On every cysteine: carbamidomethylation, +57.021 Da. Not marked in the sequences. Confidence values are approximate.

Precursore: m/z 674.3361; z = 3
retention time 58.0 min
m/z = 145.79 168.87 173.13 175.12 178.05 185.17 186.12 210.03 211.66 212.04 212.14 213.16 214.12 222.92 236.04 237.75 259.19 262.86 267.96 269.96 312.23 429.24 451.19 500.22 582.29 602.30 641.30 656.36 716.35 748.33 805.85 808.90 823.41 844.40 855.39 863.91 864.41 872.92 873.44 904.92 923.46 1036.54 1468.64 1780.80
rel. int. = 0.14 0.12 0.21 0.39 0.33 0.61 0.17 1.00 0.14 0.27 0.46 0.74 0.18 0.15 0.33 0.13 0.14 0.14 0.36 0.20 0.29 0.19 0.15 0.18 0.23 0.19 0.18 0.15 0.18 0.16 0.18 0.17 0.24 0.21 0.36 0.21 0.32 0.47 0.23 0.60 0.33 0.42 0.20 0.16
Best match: IVVVDSEM[Oxidation]PSRGGSEMRR [0.45]; else IVVVDSEMPSRGGSEM[Oxidation]RR [0.45]
These differ only in where the modification sits.
Precursor neutral mass: 2019.986 Da
Assignments (top candidate): [(175.12, "y1"), (185.17, "a2"), (213.16, "b2"), (312.23, "b3"), (716.35, "y13-CH4SO++"), (748.33, "y13++"), (805.85, "y14++"), (855.39, "y15++"), (872.92, "y16-CH4SO++"), (904.92, "y16++")]

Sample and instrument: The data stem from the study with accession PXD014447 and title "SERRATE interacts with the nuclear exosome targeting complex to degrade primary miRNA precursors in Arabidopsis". The sample was obtained from Arabidopsis thaliana. Digestion: trypsin. Acquired on Q Exactive.